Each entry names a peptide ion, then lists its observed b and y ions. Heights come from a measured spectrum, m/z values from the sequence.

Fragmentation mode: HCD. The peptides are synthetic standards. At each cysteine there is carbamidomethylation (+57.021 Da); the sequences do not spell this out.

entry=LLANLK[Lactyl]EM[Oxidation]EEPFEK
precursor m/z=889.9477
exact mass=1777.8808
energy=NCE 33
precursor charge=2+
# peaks
147.113 / 0.691 [y1]
227.175 / 0.584 [b2]
276.155 / 0.132 [y2]
298.213 / 0.154 [b3]
412.255 / 0.225 [b4]
520.277 / 1.000 [y4]
525.340 / 0.105 [b5]
649.319 / 0.129 [y5]
778.362 / 0.127 [y6]
925.397 / 0.114 [y7]
1054.440 / 0.120 [y8]
1254.556 / 0.199 [y9]
1259.619 / 0.060 [b10]
$$$$

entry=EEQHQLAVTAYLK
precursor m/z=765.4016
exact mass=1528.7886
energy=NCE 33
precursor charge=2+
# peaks
147.113 / 1.000 [y1]
259.092 / 0.047 [b2]
260.197 / 0.669 [y2]
387.151 / 0.097 [b3]
418.698 / 0.074 [b7(2+)]
423.260 / 0.341 [y3]
468.233 / 0.083 [b8(2+)]
494.297 / 0.242 [y4]
518.757 / 0.167 [b9(2+)]
524.210 / 0.259 [b4]
572.330 / 0.344 [y10(2+)]
595.345 / 0.288 [y5]
652.269 / 0.384 [b5]
694.413 / 0.222 [y6]
765.451 / 0.240 [y7]
836.390 / 0.431 [b7]
878.535 / 0.549 [y8]
935.458 / 0.445 [b8]
1006.593 / 0.464 [y9]
1036.506 / 0.115 [b9]
1107.543 / 0.284 [b10]
1143.652 / 0.268 [y10]
1270.606 / 0.229 [b11]
$$$$

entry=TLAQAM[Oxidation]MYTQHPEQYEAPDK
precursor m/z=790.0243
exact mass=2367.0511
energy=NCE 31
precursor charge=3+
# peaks
147.113 / 0.370 [y1]
215.139 / 1.000 [b2]
262.140 / 0.142 [y2]
286.176 / 0.258 [b3]
359.193 / 0.653 [y3]
414.235 / 0.061 [b4]
430.230 / 0.493 [y4]
485.272 / 0.069 [b5]
607.278 / 0.060 [y10(2+)]
671.307 / 0.056 [y11(2+)]
721.831 / 0.350 [y12(2+)]
722.336 / 0.323 [y6]
803.363 / 0.130 [y13(2+)]
850.394 / 0.112 [y7]
977.919 / 0.273 [y16(2+)]
979.437 / 0.197 [y8]
1041.948 / 0.067 [y17(2+)]
1076.490 / 0.357 [y9]
1077.467 / 0.280 [y18(2+)]
1213.548 / 0.072 [y10]
1442.655 / 0.059 [y12]
1605.718 / 0.081 [y13]
$$$$

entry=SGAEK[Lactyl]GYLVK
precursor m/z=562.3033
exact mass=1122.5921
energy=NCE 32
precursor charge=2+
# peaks
145.061 / 0.727 [b2]
147.113 / 1.000 [y1]
216.098 / 0.624 [b3]
246.181 / 0.501 [y2]
345.140 / 0.207 [b4]
359.265 / 0.196 [y3]
390.237 / 0.254 [y6(2+)]
439.716 / 0.005 [b8(2+)]
454.758 / 0.130 [y7(2+)]
522.329 / 0.179 [y4]
579.350 / 0.701 [y5]
765.341 / 0.015 [b7]
779.466 / 0.802 [y6]
878.425 / 0.076 [b8]
908.509 / 0.802 [y7]
977.494 / 0.008 [b9]
979.546 / 0.243 [y8]
1036.567 / 0.075 [y9]
$$$$

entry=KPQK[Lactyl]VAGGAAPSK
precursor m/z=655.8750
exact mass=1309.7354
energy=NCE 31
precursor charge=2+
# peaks
147.113 / 0.219 [y1]
226.155 / 0.071 [b2]
234.145 / 0.136 [y2]
331.198 / 1.000 [y3]
354.214 / 0.067 [b3]
402.235 / 0.070 [y4]
455.261 / 0.016 [b9(2+)]
530.293 / 0.016 [y6]
539.306 / 0.007 [b11(2+)]
554.330 / 0.049 [b4]
587.315 / 0.040 [y7]
591.828 / 0.087 [y12(2+)]
653.398 / 0.035 [b5]
658.352 / 0.091 [y8]
724.435 / 0.037 [b6]
757.420 / 0.067 [y9]
838.478 / 0.034 [b8]
909.515 / 0.087 [b9]
957.536 / 0.075 [y10]
980.552 / 0.101 [b10]
$$$$